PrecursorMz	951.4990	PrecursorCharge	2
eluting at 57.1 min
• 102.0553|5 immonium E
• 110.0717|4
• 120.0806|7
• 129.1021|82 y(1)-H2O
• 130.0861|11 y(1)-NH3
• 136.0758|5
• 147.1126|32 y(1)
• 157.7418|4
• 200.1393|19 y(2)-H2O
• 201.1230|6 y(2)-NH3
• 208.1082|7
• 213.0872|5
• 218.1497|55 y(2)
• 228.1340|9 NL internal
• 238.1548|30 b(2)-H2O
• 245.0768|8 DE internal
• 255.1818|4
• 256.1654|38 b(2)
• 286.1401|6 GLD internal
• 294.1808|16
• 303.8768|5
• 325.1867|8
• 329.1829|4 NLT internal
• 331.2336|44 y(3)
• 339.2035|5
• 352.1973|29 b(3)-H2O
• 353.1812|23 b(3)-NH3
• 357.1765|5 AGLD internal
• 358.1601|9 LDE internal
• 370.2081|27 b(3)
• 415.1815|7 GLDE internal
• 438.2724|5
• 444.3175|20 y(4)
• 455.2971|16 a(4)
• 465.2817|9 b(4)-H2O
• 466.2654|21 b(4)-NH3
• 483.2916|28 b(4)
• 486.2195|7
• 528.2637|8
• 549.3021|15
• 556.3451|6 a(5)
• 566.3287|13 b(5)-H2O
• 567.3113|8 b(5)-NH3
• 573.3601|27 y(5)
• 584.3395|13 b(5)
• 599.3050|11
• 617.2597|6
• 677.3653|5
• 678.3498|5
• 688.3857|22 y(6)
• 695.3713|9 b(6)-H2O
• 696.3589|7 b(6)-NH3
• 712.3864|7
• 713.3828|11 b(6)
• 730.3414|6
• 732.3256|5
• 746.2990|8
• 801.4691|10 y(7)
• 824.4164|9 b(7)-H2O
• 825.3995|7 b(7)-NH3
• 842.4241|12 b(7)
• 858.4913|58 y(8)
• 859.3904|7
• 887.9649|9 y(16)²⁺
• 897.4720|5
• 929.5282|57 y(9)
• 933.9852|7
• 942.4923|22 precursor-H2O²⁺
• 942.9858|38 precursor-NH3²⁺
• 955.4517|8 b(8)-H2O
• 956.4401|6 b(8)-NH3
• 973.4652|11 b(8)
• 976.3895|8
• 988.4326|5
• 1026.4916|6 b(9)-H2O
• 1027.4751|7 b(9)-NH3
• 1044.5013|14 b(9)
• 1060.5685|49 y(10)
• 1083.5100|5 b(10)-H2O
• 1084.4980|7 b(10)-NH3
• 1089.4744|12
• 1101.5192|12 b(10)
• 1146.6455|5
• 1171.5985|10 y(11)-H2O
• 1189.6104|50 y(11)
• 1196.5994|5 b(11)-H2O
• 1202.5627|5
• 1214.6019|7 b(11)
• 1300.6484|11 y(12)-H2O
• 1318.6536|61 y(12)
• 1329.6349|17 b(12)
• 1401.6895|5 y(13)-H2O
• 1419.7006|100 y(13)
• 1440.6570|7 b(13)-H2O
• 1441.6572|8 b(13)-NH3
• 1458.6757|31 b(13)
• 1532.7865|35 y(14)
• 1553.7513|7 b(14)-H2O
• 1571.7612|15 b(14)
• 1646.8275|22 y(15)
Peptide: [Formyl]-VKNLTEEMAGLDEIIAK
Probability correct: 85%
Runners-up: another sequence or form (prob. 15%)
PTMs: formylation on the N-terminus; Mass error: +1.0 ppm; Share of listed intensity explained: 87%; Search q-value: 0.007; Measured neutral mass: 1900.983 Da; Order taken from the database: none

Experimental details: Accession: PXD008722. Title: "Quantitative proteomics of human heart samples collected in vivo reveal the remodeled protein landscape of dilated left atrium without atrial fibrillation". Sample origin: Homo sapiens. Conditions of this sample: material: right atrium biopsy; clinical group: mitral valve regurgitation; fraction: 3. The protease used was trypsin. Precursors were fragmented using HCD; instrument: Q Exactive.